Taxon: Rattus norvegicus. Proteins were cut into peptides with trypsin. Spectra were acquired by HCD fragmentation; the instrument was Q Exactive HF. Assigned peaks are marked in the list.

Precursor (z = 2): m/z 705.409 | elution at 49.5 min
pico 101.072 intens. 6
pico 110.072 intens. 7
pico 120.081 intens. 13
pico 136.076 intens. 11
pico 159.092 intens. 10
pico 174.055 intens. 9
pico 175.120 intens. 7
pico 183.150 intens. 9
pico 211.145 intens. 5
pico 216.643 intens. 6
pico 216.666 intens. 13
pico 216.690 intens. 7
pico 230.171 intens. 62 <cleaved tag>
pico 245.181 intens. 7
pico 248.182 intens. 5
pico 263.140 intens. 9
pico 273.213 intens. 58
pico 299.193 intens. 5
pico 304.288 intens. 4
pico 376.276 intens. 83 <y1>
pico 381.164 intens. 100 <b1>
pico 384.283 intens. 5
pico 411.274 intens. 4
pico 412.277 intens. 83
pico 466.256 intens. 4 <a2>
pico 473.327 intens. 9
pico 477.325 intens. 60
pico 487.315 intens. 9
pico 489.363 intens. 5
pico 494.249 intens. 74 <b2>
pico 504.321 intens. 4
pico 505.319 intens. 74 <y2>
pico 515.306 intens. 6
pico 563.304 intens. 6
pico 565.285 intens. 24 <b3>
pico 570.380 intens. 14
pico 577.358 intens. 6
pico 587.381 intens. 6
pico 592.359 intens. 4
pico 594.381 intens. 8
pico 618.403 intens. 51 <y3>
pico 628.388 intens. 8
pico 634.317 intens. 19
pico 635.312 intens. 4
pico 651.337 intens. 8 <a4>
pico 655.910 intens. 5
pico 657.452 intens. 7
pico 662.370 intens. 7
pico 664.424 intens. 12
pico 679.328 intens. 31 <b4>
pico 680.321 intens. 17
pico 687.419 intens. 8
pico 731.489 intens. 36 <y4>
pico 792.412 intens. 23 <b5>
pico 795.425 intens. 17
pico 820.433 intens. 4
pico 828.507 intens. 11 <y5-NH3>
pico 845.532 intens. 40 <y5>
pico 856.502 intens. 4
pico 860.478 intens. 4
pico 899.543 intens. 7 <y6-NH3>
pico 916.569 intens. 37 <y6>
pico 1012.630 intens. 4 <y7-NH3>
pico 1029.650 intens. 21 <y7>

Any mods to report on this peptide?
The answer is yes: a TMT 6/10/11-plex tag on the N-terminus, trioxidation on C1 and a TMT 6/10/11-plex tag on K8.

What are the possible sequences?
#1 [TMT6plex]-C[Trioxidation]LANLIEK[TMT6plex], probability 90%

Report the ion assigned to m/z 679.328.
m/z 679.328 is identified as b4, representing the first 4 residues (CLAN), charge 1+.

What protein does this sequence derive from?
Complement C2 (Q7TP05), residues 644 to 651 (other genes whose proteins hold it: 1).